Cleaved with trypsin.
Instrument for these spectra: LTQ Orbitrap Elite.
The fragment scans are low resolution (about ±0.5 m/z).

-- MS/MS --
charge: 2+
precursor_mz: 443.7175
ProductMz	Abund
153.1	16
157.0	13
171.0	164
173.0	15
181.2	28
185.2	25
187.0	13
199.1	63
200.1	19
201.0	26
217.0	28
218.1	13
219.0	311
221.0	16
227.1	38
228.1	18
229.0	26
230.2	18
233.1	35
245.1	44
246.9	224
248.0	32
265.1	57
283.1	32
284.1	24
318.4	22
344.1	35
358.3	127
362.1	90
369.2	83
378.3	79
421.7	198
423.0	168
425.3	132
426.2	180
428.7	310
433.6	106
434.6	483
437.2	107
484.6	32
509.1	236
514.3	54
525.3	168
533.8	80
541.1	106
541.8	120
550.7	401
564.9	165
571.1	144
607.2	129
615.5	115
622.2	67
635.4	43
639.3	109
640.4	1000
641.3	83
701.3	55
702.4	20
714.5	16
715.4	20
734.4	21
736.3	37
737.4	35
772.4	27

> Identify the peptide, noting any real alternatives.
DMDFLNK(+4)
Conf.: almost certain, 99%

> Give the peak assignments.
640.4	y5
434.6	parent-H2O²⁺
219.0	a2
509.1	b4
246.9	b2
525.3	y4
362.1	b3
641.3	y5 iso1
378.3	y3
622.2	b5
265.1	y2
736.3	b6
344.1	b3-H2O
229.0	b2-H2O

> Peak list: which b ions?
b2, b3, b4, b5 and b6.

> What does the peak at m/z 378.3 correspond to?
Identity of m/z 378.3: y3 - the last 3 residues (LNK), charge 1+.